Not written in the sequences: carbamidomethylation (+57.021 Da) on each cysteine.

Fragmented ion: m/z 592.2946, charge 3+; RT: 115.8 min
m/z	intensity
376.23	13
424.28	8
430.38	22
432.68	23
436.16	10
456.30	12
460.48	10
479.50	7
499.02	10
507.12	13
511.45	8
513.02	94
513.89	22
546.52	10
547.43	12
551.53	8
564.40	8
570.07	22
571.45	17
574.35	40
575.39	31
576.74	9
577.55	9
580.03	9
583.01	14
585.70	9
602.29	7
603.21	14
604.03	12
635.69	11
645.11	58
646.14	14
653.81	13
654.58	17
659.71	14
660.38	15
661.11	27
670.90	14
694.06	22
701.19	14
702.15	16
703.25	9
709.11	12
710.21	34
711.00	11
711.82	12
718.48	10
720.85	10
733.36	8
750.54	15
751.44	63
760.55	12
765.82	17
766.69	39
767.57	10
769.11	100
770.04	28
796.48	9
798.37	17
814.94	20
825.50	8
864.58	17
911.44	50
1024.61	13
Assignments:
m/z 456.30: b8++
m/z 460.48: y4
m/z 513.02: b9++
m/z 694.06: b12++
m/z 750.54: b13++
m/z 751.44: y6
m/z 798.37: b7
m/z 814.94: b14++
m/z 864.58: y7
m/z 911.44: b8
m/z 1024.61: b9
Interpretation: DMHIDDALLYQAIEK
Est. probability: 99%
Close rivals: none close
Modifications: none; Molecular formula: C78H123N19O26S; Bonds covered: 7 of 14; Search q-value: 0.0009; Source protein: Nitroreductase family protein (NWMN_0773, A0A0H3KBN0); Species: Staphylococcus aureus; Order not fixed by the main ion series: D1-A7, Y10-Q11

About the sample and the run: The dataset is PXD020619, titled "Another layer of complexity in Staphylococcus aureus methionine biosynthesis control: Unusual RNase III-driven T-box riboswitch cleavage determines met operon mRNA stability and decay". This one is from Staphylococcus aureus subsp. aureus str. Newman. Protease for the digest: trypsin. Ion dissociation was performed by CID. Fragment m/z values are accurate only to about 0.5.